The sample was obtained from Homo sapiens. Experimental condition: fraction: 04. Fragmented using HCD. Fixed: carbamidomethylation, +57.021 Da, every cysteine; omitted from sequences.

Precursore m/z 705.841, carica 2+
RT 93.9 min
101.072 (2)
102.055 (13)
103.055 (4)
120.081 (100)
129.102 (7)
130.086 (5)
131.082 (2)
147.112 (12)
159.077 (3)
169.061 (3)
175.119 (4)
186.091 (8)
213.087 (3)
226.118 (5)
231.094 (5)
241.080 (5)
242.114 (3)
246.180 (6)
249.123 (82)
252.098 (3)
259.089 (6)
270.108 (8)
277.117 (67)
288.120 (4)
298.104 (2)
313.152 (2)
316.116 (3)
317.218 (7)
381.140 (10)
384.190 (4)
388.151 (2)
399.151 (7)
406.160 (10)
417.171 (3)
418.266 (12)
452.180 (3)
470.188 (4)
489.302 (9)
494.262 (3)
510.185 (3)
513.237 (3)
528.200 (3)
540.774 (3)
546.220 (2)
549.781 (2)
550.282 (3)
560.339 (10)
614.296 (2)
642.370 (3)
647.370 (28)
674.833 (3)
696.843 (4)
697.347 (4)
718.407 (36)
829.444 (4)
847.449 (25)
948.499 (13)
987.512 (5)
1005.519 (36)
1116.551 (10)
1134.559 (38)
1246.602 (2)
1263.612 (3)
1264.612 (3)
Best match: FEEGTEASAATAVK [confident]
Elemental formula: C60H95N15O24
Share of listed intensity explained: 82%
Source protein: Alpha-1-antichymotrypsin (SERPINA3, P01011)
Location: 366-379
Taxon: Homo sapiens
Residues the ladder does not order: none
What each peak is:
  102.055 E immonium
  120.081 F immonium
  129.102 y1-H2O
  130.086 y1-NH3
  131.082 GT-CO internal
  147.112 y1
  159.077 GT internal
  246.180 y2
  249.123 a2
  270.108 EGT-H2O internal
  277.117 b2
  288.120 EGT internal
  317.218 y3
  388.151 b3-H2O
  406.160 b3
  418.266 y4
  489.302 y5
  494.262 y11-H2O^2
  546.220 b5-H2O
  560.339 y6
  647.370 y7
  718.407 y8
  829.444 y9-H2O
  847.449 y9
  948.499 y10
  987.512 y11-H2O
  1005.519 y11
  1116.551 y12-H2O
  1134.559 y12
  1263.612 y13
  1264.612 y13 M+1